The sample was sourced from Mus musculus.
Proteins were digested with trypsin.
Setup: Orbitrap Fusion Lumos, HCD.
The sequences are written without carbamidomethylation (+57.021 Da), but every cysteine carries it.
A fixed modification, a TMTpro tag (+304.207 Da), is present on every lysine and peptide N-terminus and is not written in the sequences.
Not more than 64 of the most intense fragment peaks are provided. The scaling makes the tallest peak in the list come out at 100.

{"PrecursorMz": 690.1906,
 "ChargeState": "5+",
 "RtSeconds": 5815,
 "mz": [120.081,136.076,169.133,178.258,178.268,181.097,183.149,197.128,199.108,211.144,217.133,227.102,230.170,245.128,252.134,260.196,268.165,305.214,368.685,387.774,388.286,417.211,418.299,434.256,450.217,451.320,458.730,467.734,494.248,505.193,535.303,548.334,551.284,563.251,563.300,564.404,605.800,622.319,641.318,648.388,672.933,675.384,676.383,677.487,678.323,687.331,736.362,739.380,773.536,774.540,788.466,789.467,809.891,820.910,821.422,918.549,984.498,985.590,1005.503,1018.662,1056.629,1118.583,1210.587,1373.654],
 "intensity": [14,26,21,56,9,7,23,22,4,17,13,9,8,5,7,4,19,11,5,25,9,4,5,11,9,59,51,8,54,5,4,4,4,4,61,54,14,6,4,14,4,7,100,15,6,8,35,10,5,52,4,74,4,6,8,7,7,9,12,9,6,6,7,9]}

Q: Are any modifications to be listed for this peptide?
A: No reportable modification.

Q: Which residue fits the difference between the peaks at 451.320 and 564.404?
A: A residue mass of 113.084, that of leucine or isoleucine (L/I), matches the observed gap of 113.084.

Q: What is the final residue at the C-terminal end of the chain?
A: K (lysine).

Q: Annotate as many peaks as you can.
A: 120.081 imm. F, 136.076 imm. Y, 169.133 int PV-CO, 183.149 int IP-CO, 197.128 int PV, 199.108 int PE-CO, 211.144 int IP, 217.133 int PF-CO, 227.102 int PE, 245.128 int PF, 268.165 int PVA, 305.214 intact tag, 387.774 y4++, 434.256 b1, 451.320 y1, 505.193 int PEYD, 535.303 a2, 548.334 int DK, 563.300 b2, 564.404 y2, 648.388 a3, 676.383 b3, 677.487 y3, 774.540 y4, 789.467 b4, 985.590 b6, 1018.662 y6, 1056.629 b7

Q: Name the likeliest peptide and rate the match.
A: EEIIPVAPEYDKSGEYPFPLIK (secure, 99%)

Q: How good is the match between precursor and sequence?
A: Using the theoretical m/z of 690.1914, one obtains an error of -1.2 ppm.